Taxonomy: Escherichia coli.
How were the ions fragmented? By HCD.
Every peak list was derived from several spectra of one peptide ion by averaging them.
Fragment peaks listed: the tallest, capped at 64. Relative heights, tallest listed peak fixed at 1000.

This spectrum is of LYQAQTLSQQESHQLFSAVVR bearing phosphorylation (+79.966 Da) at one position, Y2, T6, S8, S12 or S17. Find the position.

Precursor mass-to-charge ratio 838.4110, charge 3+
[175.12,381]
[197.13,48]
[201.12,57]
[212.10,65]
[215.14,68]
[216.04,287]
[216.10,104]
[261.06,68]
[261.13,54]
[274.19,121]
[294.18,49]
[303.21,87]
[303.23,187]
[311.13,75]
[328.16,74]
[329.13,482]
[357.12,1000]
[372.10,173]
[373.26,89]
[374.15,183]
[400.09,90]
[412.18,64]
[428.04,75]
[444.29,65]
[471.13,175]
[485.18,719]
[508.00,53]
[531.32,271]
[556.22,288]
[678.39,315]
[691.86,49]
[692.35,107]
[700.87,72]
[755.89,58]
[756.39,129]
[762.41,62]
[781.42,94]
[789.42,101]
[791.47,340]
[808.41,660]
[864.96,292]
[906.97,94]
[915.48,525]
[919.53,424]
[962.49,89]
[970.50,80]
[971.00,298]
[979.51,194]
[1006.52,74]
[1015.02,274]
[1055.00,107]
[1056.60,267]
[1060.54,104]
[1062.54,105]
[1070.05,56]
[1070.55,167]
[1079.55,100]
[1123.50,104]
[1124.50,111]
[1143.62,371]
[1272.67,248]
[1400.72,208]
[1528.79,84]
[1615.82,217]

The residue carrying it is Y2: LY(ph)QAQTLSQQESHQLFSAVVR. The modification must be on Y2, not on T6, to fit b2 at 357.12, b3 at 485.18 and y16++ at 915.48. The observation of b2 at 357.12, b3 at 485.18 and y14++ at 808.41 is consistent with Y2 and inconsistent with S8. The ion evidence from b2 at 357.12, b3 at 485.18 and y14++ at 808.41 matches a modified Y2 and not a modification on S12.

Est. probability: 99%
Assignments: 357.12 b2 | 485.18 b3 | 808.41 y14++ | 915.48 y16++ | 329.13 a2 | 919.53 y8 | 175.12 y1 | 1143.62 y10 | 791.47 y7 | 678.39 y6 | 971.00 y17-NH3++ | 864.96 y15++ | 556.22 b4 | 216.04 Imm-Y(ph) | 1015.02 y18++ | 531.32 y5 | 1056.60 y9 | 1272.67 y11 | 1615.82 y14 | 1400.72 y12 | 979.51 y17++ | 372.10 int(Y(ph)Q) | 1070.55 y19-NH3++ | 756.39 y13-NH3++ | 274.19 y2 | 692.35 y12-NH3++ | 216.10 int(SQ) | 906.97 y16-NH3++ | 373.26 y3 | 1528.79 y13 | 970.50 y17-H2O++ | 328.16 int(QAQ) | 1006.52 y18-NH3++ | 700.87 y12++ | 215.14 int(TL) | 444.29 y4 | 755.89 y13-H2O++ | 201.12 int(LS) | 1070.05 y19-H2O++ | 691.86 y12-H2O++ | 197.13 int(TL-H2O)